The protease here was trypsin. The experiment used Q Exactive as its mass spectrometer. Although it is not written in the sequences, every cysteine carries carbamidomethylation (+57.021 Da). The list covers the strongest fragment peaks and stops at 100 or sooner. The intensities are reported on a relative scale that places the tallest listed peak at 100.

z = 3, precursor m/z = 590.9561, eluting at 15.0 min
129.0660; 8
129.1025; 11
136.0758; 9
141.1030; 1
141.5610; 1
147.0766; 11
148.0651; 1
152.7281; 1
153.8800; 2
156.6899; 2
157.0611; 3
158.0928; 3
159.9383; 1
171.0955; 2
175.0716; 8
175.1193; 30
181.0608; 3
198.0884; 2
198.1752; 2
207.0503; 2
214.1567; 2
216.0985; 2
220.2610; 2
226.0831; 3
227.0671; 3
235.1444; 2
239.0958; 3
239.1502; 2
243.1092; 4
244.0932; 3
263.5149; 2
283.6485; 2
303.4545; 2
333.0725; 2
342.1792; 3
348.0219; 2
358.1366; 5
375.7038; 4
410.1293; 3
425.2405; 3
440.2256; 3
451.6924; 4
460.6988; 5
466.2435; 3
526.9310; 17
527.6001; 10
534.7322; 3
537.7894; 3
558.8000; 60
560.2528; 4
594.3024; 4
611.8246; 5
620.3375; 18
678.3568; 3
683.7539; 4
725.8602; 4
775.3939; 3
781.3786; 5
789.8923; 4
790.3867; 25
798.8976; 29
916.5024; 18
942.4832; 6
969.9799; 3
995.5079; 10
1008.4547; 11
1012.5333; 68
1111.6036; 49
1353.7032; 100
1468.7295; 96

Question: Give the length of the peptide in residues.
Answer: 15 amino acid residues.

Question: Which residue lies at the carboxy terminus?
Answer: R (arginine).

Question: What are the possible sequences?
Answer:
1) SSQDNQVYVRQAGYR | 0.99

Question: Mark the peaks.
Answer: 129.0660 int AG; 136.0758 immonium Y; 147.0766 a2; 157.0611 b2-H2O; 158.0928 y1-NH3; 175.0716 b2; 175.1193 y1; 198.0884 int SQ-H2O; 216.0985 int SQ; 243.1092 int NQ; 244.0932 int QD; 342.1792 int NQV; 358.1366 int QDN; 375.7038 y6(2+); 425.2405 y7(2+); 466.2435 y4; 594.3024 y5; 611.8246 y10-NH3(2+); 620.3375 y10(2+); 725.8602 y12-H2O(2+); 789.8923 y13-H2O(2+); 790.3867 y13-NH3(2+); 798.8976 y13(2+); 995.5079 y8-NH3; 1012.5333 y8; 1111.6036 y9; 1353.7032 y11; 1468.7295 y12

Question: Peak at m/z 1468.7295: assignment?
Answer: The peak at m/z 1468.7295 comes from y12, that is, the last 12 residues (DNQVYVRQAGYR), charge 1+.